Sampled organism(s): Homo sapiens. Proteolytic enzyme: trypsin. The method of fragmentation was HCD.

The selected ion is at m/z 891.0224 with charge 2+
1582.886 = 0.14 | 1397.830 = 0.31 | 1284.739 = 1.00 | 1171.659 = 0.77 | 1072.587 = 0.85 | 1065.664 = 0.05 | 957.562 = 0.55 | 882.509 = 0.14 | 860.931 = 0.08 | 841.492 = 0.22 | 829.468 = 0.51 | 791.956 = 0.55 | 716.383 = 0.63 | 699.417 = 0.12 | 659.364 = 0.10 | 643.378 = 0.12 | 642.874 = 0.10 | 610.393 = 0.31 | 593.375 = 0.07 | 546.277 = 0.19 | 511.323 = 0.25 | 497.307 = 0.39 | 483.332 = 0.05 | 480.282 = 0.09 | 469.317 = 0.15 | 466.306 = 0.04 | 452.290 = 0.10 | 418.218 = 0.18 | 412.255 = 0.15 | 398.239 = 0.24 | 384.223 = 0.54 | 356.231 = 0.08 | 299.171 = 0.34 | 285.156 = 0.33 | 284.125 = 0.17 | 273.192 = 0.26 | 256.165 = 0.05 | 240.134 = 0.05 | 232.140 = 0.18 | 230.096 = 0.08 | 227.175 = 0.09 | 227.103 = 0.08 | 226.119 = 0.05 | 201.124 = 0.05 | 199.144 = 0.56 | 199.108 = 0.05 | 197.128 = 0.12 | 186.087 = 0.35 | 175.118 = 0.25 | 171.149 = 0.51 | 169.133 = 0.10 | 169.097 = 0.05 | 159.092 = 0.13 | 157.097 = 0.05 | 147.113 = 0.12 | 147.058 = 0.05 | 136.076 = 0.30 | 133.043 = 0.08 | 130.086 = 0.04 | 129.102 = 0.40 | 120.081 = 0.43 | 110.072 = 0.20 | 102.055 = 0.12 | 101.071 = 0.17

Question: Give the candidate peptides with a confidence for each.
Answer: VVGQILVDKLGLQWGR, probability 99%

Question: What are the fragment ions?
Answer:
- y11, 1284.739
- y9, 1072.587
- y10, 1171.659
- y6, 716.383
- b2, 199.144
- y14^2+, 791.956
- y8, 957.562
- b4, 384.223
- a2, 171.149
- y7, 829.468
- VG-CO internal, 129.102
- b5, 497.307
- GQ internal, 186.087
- GQI internal, 299.171
- VGQ internal, 285.156
- y12, 1397.830
- b6, 610.393
- y1, 175.118
- VGQI internal, 398.239
- y15^2+, 841.492
- y4, 546.277
- y2, 232.140
- y3, 418.218
- immonium Q, 101.071
- GQIL internal, 412.255
- precursor-NH3^2+, 882.509
- immonium W, 159.092
- y11^2+ 13C, 643.378
- y12^2+, 699.417
- y5, 659.364
- y11^2+, 642.874
- IL internal, 227.175
- b5-NH3, 480.282
- a4, 356.231
- VG internal, 157.097
- b10, 1065.664
- b3, 256.165